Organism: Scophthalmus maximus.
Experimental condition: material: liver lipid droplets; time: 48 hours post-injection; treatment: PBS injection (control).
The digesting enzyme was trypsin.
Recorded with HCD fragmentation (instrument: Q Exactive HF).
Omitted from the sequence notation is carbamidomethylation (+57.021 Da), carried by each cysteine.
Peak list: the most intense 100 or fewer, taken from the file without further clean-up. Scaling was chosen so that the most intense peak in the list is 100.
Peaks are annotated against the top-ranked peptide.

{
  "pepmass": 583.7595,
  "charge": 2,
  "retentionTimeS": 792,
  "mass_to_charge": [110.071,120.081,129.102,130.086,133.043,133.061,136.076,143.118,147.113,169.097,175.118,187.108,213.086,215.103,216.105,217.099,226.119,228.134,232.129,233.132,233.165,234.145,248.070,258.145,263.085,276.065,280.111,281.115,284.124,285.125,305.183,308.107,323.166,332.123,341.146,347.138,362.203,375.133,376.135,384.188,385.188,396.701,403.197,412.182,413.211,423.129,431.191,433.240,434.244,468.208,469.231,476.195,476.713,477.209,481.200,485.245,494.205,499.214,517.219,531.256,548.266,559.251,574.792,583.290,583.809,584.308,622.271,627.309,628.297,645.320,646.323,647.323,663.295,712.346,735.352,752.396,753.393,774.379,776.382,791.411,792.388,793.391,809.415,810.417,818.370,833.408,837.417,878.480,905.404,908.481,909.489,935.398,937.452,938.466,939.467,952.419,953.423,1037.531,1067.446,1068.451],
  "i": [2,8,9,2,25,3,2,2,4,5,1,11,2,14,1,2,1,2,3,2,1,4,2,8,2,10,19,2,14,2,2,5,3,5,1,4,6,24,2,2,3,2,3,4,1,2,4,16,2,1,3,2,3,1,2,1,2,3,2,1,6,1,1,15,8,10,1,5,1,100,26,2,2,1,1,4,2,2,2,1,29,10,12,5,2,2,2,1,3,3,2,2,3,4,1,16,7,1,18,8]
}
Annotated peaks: y1 at 147.113 | y2 at 234.145 | y3 at 305.183 | y4 at 362.203 | y5 at 433.240 | y6 at 548.266 | y7 at 645.320 | y7(2+) at 323.166 | y8 at 792.388 | y8(2+) at 396.701 | y9 at 952.419 | y9(2+) at 476.713 | y10 at 1067.446 | b2 at 215.103 | b3 at 375.133 | y1-H2O at 129.102 | y1-NH3 at 130.086 | y7-H2O at 627.309 | y7-NH3 at 628.297 | y8-H2O at 774.379 | y9-NH3 at 935.398 | a2 at 187.108 | a3 at 347.138 | int PD at 213.086 | int DC-CO at 248.070 | int DC at 276.065 | int CF-CO at 280.111 | int PDA at 284.124 | int CF at 308.107 | int PDAG at 341.146 | int PDAGA at 412.182 | int FPDA at 431.191 | int PDAGAS at 499.214 | imm. F at 120.081 | imm. C(cam) at 133.043 | b2 isotope at 216.105 | int CF-CO isotope at 281.115 | int PDA isotope at 285.125 | b3 isotope at 376.135 | y5 isotope at 434.244 | y7 isotope at 646.323 | y7 2nd isotope at 647.323 | y8 isotope at 793.391 | y9 isotope at 953.423 | y10 isotope at 1068.451
Proposed peptide: VDCFPDAGASK
Match confidence: firm
Modifications: only the fixed ones | Formula: C49H75N13O18S | Cleavages seen: 10 of 10 | Precursor neutral mass: 1165.504 Da | Residues the ladder does not order: none